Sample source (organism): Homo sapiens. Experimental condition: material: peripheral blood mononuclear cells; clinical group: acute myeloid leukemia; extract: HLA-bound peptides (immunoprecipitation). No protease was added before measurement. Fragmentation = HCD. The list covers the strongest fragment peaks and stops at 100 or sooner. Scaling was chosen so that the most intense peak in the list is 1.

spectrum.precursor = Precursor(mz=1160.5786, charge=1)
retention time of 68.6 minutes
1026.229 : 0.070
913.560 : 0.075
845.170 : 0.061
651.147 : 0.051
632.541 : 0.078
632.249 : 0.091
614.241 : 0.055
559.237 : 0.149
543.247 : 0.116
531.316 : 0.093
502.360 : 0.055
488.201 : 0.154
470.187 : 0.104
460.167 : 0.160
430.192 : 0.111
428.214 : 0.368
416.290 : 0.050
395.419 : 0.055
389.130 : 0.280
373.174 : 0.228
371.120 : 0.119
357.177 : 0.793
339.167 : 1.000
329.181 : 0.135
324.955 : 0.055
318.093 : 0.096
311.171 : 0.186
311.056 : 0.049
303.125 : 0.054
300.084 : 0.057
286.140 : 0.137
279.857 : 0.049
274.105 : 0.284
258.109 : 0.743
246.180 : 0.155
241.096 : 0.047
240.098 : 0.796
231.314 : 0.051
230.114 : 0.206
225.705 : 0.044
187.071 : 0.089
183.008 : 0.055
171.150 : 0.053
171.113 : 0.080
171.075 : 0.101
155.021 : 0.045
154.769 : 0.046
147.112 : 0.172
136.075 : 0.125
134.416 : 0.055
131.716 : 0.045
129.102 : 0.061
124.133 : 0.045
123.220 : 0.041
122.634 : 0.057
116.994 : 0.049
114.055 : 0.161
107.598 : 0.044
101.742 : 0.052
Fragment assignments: 147.112: y1 +K, 246.180: y2 +V, 416.290: y4 +AV, 531.316: y5 +D, 114.055: b1 +(+42.01)-A, 171.075: b2 +G, 258.109: b3 +S, 357.177: b4 +V, 428.214: b5 +A, 543.247: b6 +D, 129.102: y1-H2O, 230.114: a3, 329.181: a4, 274.105: internal ADS, 286.140: internal VAD, 300.084: internal DSD-H2O, 318.093: internal DSD, 373.174: internal SVAD, 389.130: internal ADSD
Candidate: (+42.01)-AGSVADSDAVVK
Match confidence: 0.99
PTMs: acetylation on the N-terminus; Formula: C48H81N13O20; Monoisotopic mass: 1159.5721 Da; Precursor error: -0.7 ppm; Intensity explained: 48%; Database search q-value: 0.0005; From protein: Galectin-related protein (LGALSL, Q3ZCW2); Organism: Homo sapiens; Observed mass: 1159.571 Da; Residues whose order the peaks leave open: A9-V10